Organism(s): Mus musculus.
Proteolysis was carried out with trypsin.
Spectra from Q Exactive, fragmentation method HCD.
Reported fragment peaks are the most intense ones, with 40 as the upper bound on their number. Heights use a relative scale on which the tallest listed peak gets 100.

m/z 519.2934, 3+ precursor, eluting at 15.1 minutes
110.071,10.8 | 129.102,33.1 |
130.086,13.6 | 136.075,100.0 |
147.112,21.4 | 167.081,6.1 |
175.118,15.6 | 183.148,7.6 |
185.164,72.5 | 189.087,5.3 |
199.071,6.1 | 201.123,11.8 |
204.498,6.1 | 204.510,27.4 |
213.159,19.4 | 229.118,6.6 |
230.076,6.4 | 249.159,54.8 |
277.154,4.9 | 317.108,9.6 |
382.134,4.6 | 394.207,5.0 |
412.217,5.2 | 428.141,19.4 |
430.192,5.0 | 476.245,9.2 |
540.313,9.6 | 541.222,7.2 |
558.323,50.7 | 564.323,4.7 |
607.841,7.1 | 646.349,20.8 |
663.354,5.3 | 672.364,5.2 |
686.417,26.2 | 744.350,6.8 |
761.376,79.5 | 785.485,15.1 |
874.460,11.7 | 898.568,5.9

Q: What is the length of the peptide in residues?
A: Residues: 16.

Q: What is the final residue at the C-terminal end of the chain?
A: Lysine, symbol K.

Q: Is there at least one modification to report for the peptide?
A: No reportable modification.

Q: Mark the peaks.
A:
* 147.112 = y(1) +K
* 558.323 = y(6)
* 686.417 = y(7) +K
* 785.485 = y(8) +V
* 898.568 = y(9) +L
* 564.323 = y(12)²⁺ +GGD
* 607.841 = y(13)²⁺ +S
* 672.364 = y(14)²⁺ +E
* 213.159 = b(2) +LV
* 129.102 = y(1)-H2O
* 130.086 = y(1)-NH3
* 540.313 = y(6)-H2O
* 663.354 = y(14)-H2O²⁺
* 185.164 = a(2)
* 230.076 = internal GGD
* 317.108 = internal SGGD
* 412.217 = internal PGGSL

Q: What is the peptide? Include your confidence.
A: LVESGGDLVKPGGSLK, 99%

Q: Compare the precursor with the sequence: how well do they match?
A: Computed m/z 519.2945, giving -2.2 ppm error.

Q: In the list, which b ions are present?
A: b2.

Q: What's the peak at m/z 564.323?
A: Peak m/z 564.323 -> y(12)²⁺: the last 12 residues (GGDLVKPGGSLK), charge 2+.